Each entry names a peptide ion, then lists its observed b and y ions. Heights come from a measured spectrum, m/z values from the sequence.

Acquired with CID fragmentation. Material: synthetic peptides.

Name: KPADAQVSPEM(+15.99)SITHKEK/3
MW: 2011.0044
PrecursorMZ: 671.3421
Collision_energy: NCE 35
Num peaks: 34
226.155 3 b2+
276.155 3 y2+
297.192 3 b3+
399.211 3 b8++
404.250 7 y3+
412.219 6 b4+
421.740 1 y7++
483.256 7 b5+
495.258 10 y8++
541.309 7 y4+
559.779 3 y9++
585.777 3 b11++
608.306 39 y10++
611.315 10 b6+
629.293 49 b12++
642.357 25 y5+
651.822 20 y11++
701.356 6 y12++
710.383 13 b7+
755.441 4 y6+
765.385 3 y13++
797.415 28 b8+
800.904 21 y14++
804.888 4 b15++
842.473 10 y7+
858.417 20 y15++
868.935 15 b16++
894.468 25 b9+
933.457 20 b17++
942.462 100 y17++
989.508 6 y8+
1023.511 8 b10+
1215.604 8 y10+
1302.636 4 y11+

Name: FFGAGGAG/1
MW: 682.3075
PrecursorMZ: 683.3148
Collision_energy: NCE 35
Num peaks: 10
261.119 3 y4+
295.144 4 b2+
332.156 6 y5+
352.166 15 b3+
389.178 33 y6+
423.203 18 b4+
480.224 21 b5+
536.246 6 y7+
537.246 36 b6+
608.283 100 b7+

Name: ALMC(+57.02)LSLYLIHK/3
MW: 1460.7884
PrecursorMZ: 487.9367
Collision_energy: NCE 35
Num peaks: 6
185.128 10 b2+
476.200 1 b4+
573.821 17 y9++
639.341 100 y10++
658.349 2 b11++
695.883 5 y11++

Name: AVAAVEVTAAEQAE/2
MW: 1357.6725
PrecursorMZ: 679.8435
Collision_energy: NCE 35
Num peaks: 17
242.150 9 b3+
313.187 12 b4+
412.255 35 b5+
476.199 6 y4+
541.298 26 b6+
547.236 21 y5+
618.273 24 y6+
640.366 100 b7+
719.321 71 y7+
741.414 26 b8+
812.451 18 b9+
818.389 18 y8+
883.488 6 b10+
947.432 32 y9+
1046.500 9 y10+
1117.537 3 y11+
1140.589 29 b12+

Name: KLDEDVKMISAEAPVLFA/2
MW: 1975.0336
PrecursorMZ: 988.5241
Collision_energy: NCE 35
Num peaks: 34
350.207 2 y3+
357.213 3 b3+
486.256 2 b4+
546.329 27 y5+
601.283 12 b5+
617.366 13 y6+
680.345 2 b12++
700.351 19 b6+
715.863 4 b13++
745.900 1 y14++
746.408 5 y7+
764.390 9 b14++
810.421 2 y15++
813.924 44 b15++
817.445 4 y8+
828.446 13 b7+
870.466 81 b16++
904.477 11 y9+
924.477 1 y17++
944.000 100 b17++
959.487 11 b8+
1017.562 3 y10+
1072.571 49 b9+
1148.602 2 y11+
1159.603 11 b10+
1230.640 16 b11+
1276.697 8 y12+
1359.682 29 b12+
1375.765 9 y13+
1430.720 45 b13+
1490.792 2 y14+
1619.835 3 y15+
1626.841 3 b15+
1734.862 1 y16+

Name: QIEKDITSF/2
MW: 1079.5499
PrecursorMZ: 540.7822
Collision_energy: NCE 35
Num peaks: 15
166.086 54 y1+
242.150 15 b2+
253.118 85 y2+
354.166 54 y3+
355.690 15 y6++
420.211 8 y7++
458.243 100 b8++
467.250 31 y4+
476.753 8 y8++
582.277 8 y5+
710.372 100 y6+
727.398 15 b6+
828.446 23 b7+
839.415 54 y7+
915.478 38 b8+

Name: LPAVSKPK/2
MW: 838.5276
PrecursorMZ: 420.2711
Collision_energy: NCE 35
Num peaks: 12
211.144 8 b2+
244.166 2 y2+
282.181 4 b3+
315.203 4 y6++
363.729 100 y7++
372.261 1 y3+
381.250 6 b4+
459.293 14 y4+
558.361 10 y5+
596.377 2 b6+
629.398 30 y6+
726.451 7 y7+

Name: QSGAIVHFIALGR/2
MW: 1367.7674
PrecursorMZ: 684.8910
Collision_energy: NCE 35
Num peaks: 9
407.240 1 y7++
416.262 2 y4+
457.241 1 b5+
529.346 2 y5+
577.346 2 y11++
676.414 100 y6+
813.473 8 y7+
912.541 7 y8+
1025.625 2 y9+

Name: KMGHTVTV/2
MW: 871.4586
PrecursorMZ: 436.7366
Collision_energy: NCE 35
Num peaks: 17
219.134 64 y2+
260.143 3 b2+
278.658 1 y5++
307.169 1 y6++
317.164 2 b3+
318.202 9 y3+
327.673 11 b6++
372.689 4 y7++
378.197 100 b7++
419.250 50 y4+
454.223 15 b4+
555.271 8 b5+
556.309 4 y5+
613.330 7 y6+
654.339 75 b6+
744.371 19 y7+
755.387 10 b7+

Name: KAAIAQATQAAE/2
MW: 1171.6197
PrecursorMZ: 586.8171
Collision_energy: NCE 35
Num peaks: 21
200.139 13 b2+
219.098 20 y2+
271.176 7 b3+
290.135 12 y3+
327.700 3 b7++
384.261 61 b4+
418.193 19 y4+
442.253 6 b9++
455.298 43 b5+
477.772 33 b10++
513.291 100 b11++
519.241 36 y5+
654.393 54 b7+
718.337 38 y7+
755.441 35 b8+
789.374 72 y8+
883.500 51 b9+
902.458 9 y9+
954.537 84 b10+
973.495 10 y10+
1025.574 43 b11+